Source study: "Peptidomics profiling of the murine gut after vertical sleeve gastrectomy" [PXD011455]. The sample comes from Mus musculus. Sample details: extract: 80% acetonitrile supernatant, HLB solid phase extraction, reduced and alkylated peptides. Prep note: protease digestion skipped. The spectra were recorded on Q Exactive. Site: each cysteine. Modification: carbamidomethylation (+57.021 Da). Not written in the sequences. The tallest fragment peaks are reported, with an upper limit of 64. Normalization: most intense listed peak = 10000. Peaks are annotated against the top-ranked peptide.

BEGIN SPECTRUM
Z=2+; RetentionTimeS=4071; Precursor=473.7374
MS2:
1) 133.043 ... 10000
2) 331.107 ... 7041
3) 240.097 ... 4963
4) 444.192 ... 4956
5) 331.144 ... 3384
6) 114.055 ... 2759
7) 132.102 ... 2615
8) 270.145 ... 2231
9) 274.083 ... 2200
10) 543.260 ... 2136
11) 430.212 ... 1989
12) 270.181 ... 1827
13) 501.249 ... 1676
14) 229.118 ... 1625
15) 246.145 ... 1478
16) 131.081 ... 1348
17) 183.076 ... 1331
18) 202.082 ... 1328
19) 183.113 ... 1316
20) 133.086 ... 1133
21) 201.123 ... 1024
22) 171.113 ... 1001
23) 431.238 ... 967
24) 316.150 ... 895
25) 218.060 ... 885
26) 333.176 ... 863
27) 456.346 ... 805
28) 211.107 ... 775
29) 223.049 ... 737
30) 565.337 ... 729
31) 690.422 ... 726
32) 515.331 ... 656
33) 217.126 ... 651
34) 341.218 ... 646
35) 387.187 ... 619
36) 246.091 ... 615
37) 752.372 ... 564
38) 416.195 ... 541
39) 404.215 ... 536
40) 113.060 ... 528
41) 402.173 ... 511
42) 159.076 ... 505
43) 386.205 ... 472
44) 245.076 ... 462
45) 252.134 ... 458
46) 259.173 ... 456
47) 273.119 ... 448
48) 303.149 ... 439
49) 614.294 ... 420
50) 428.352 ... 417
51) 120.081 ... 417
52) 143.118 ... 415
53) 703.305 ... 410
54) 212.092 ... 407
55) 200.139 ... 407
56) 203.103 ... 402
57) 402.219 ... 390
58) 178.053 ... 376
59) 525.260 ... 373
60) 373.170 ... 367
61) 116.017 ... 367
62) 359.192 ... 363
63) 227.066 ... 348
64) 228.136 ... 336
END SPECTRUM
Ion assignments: imm. C(cam) 133.043, b3 331.107, b4 444.192, int(CGL) 331.144, b1 114.055, y1 132.102, b2 274.083, b5 543.260, int(CGLV) 430.212, int(GLV) 270.181, y2-17 229.118, y2 246.145, y3-17 316.150, y3 333.176, int(GLVA) 341.218, y4-17 387.187, a2 246.091, a4 416.195, y4 404.215, y4-18 386.205, int(ASN) 273.119, b6 614.294, y2-18 228.136
Top hit: (+42.01)-ACGLVASNL - confident
Chemical formula: C39H67N11O14S | Error: +1.4 ppm | Intensity explained: 59% | Cleavages seen: 8 of 8 | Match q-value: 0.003 | Source protein: Galectin-1 (Lgals1, P16045) | Measured neutral mass: 945.460 Da | Order taken from the database: none